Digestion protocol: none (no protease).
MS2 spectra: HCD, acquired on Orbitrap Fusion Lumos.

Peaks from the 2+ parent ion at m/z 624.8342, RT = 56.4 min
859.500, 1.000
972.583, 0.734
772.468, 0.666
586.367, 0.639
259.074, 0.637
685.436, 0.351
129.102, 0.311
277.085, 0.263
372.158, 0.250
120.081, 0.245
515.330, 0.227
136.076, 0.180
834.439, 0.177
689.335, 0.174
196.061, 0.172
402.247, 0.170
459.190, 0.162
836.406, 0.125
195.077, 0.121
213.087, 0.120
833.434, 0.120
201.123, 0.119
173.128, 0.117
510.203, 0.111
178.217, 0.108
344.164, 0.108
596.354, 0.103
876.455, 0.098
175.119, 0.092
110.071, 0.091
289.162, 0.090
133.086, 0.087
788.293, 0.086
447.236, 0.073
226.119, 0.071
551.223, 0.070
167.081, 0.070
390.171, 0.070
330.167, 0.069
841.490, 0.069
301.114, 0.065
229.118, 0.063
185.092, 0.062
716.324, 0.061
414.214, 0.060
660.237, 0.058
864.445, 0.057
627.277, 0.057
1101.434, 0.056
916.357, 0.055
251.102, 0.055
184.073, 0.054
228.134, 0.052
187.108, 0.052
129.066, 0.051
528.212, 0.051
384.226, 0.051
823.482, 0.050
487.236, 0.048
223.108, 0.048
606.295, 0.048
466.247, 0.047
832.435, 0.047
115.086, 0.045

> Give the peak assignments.
859.500 y8
972.583 y9
772.468 y7
586.367 y5
259.074 b2-H2O
685.436 y6
277.085 b2
372.158 b3-H2O
515.330 y4
402.247 y3
459.190 b4-H2O
213.087 b2-CH4SO
201.123 int. LS
173.128 int. LS-CO
175.119 y1
289.162 y2
390.171 b3
841.490 y8-H2O
716.324 b7-H2O
228.134 int. IN
187.108 int. SV

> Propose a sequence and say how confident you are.
EM[Oxidation]LSSVALINR
Match confidence: 99%
Close rivals: none

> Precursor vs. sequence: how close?
The computed m/z is 624.8345; the error is therefore -0.4 ppm.